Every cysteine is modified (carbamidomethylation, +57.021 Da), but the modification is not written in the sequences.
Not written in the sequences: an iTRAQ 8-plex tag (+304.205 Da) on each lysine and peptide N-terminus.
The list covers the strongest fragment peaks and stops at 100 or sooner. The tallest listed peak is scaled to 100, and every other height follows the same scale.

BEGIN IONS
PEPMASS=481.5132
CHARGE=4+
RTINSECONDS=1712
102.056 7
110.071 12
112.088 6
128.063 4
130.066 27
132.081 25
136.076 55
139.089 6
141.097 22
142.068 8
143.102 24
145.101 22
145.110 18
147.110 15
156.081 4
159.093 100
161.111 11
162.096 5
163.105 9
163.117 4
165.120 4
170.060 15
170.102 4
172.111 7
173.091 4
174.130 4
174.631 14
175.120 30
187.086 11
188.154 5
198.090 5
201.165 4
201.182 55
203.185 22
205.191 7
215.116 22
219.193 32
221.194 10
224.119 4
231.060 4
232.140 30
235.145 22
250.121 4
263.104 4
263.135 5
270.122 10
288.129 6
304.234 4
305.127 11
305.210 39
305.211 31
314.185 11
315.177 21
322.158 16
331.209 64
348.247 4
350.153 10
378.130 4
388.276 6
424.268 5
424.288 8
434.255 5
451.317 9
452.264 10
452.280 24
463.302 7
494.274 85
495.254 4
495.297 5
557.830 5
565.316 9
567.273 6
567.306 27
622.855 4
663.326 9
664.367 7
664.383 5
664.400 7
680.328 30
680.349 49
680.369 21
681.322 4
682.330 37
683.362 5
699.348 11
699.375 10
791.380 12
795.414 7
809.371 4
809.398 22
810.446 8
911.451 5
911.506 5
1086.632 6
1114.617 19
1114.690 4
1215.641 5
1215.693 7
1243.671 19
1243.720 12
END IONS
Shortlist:
#1 FDDKEWYVGR (near certain, 99%)
Mass error: +4.6 ppm | Bonds covered: 9 of 9 | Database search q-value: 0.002 | From protein: Polyadenylate-binding protein (Os09g0115400, Q6YYV1) | Position in protein: 284-293 | Protein's organism: Oryza sativa | Neutral mass: 1922.024 Da | Order taken from the database: none
Identified fragments: 102.056: immonium E; 112.088: immonium R-NH3; 136.076: immonium Y; 159.093: immonium W; 175.120: y1; 215.116: y2-NH3; 231.060: internal DD; 232.140: y2; 305.211: cleaved tag; 314.185: y3-NH3; 331.209: y3; 424.288: a1; 452.280: b1; 494.274: y4; 557.830: b4^2+; 567.306: b2; 663.326: y5-NH3; 680.349: y5; 682.330: b3; 791.380: y6-H2O; 809.398: y6; 1086.632: a4; 1114.617: b4; 1243.671: b5

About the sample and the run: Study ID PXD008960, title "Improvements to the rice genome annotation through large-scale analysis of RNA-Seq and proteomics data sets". Sample species: Oryza sativa. Protease used: trypsin.